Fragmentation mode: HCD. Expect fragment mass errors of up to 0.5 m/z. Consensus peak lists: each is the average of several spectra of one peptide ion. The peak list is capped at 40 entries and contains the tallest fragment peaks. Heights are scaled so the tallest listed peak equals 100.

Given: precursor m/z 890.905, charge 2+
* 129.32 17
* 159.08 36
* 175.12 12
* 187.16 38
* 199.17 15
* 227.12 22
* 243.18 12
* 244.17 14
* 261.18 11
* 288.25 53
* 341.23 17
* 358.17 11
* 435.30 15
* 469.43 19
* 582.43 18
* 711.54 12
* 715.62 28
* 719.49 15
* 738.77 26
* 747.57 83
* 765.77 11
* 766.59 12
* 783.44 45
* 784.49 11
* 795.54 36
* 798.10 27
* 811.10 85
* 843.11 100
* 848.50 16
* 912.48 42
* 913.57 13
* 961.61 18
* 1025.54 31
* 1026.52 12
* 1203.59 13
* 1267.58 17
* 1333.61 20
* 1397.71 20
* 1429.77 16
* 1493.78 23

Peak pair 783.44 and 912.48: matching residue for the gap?
Observed difference: 129.04. Matching residue: glutamate (E). Residue mass: 129.04.

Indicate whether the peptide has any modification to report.
Yes; oxidation on M12.

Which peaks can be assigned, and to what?
261.18 -> y2, 435.30 -> y4, 582.43 -> y5, 783.44 -> y7, 912.48 -> y8, 1025.54 -> y9, 1267.58 -> y11, 1493.78 -> y13, 747.57 -> y13^2+, 798.10 -> y14^2+, 187.16 -> b2, 288.25 -> b3, 243.18 -> y2-H2O, 244.17 -> y2-NH3, 159.08 -> a2, 784.49 -> y7 13C, 913.57 -> y8 13C, 1026.52 -> y9 13C

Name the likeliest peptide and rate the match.
1. SVTPENQLESNM(+15.99)SSNK, very strong